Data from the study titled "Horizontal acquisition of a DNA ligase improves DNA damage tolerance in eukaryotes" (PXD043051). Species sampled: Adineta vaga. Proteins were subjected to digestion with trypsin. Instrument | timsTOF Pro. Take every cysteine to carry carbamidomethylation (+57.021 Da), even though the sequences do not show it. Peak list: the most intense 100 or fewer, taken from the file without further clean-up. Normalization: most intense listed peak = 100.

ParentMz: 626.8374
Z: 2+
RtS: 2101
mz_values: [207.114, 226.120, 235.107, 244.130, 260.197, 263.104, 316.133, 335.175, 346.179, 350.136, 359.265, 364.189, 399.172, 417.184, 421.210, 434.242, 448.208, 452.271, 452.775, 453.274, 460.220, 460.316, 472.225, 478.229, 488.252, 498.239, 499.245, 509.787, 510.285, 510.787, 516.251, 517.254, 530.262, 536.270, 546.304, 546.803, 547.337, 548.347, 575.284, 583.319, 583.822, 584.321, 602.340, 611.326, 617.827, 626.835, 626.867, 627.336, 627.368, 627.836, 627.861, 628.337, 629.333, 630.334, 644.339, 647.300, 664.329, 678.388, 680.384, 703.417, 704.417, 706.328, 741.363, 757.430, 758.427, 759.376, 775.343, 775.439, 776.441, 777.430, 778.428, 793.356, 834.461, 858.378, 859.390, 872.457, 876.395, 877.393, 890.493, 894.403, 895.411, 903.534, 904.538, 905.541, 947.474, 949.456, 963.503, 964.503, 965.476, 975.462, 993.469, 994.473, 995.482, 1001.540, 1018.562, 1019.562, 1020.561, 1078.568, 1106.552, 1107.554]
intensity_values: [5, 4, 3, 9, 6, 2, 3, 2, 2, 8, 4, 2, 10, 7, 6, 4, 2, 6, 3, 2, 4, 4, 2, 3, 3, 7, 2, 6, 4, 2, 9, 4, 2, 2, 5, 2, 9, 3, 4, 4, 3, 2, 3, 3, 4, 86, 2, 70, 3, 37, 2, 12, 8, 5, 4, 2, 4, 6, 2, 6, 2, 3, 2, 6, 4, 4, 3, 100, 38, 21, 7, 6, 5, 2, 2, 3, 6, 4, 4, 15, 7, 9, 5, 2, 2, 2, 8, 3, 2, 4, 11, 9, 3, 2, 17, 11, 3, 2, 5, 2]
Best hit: SFDKPMSTVLK
Reliability: 99%
Elemental formula: C56H93N13O17S | Theoretical neutral mass: 1251.6533 Da | Precursor error: +5.5 ppm | Intensity explained: 80% | Order not fixed by the main ion series: none
Annotation:
m/z 775.439: y7
m/z 626.835: prec 2+
m/z 627.336: prec 2+ iso1
m/z 776.441: y7 iso1
m/z 627.836: prec 2+ iso2
m/z 1018.562: y9
m/z 894.403: b8
m/z 628.337: prec 2+ iso3
m/z 993.469: b9
m/z 1019.562: y9 iso1
m/z 547.337: y5
m/z 903.534: y8
m/z 244.130: int DK
m/z 516.251: int PMSTV
m/z 994.473: b9 iso1
m/z 350.136: b3
m/z 629.333: int PMSTVL
m/z 895.411: b8 iso1
m/z 417.184: int PMST
m/z 452.271: y8 2+
m/z 757.430: y7-H2O
m/z 793.356: b7
m/z 876.395: b8-H2O
m/z 260.197: y2
m/z 509.787: y9 2+
m/z 678.388: y6
m/z 1106.552: b10
m/z 904.538: y8 iso1
m/z 630.334: int PMSTVL iso1
m/z 207.114: a2
m/z 583.319: y10 2+
m/z 359.265: y3
m/z 575.284: b5
m/z 877.393: b8-H2O iso1
m/z 460.316: y4
m/z 517.254: int PMSTV iso1
m/z 510.285: y9 2+ iso1
m/z 460.220: b4-H2O
m/z 617.827: prec-H2O 2+
m/z 975.462: b9-H2O
m/z 758.427: y7-H2O iso1
m/z 452.775: y8 2+ iso1
m/z 316.133: int PMS
m/z 706.328: b6
m/z 488.252: int FDKP
m/z 1020.561: y9 iso2
m/z 995.482: b9 iso2
m/z 478.229: b4
m/z 583.822: y10 2+ iso1
m/z 235.107: b2
m/z 775.343: b7-H2O
m/z 1001.540: y9-NH3
m/z 510.787: y9 2+ iso2
m/z 1107.554: b10 iso1
m/z 905.541: y8 iso2
m/z 472.225: int DKPM
m/z 1078.568: a10
m/z 965.476: a9
m/z 263.104: int FD
m/z 453.274: y8 2+ iso2
m/z 584.321: y10 2+ iso2
Likely co-fragmented peptide: YKEMGVIVMGK [z=2] - y3 335.175, b3 421.210, y4 434.242, y7 703.417, y8 834.461, y9 963.503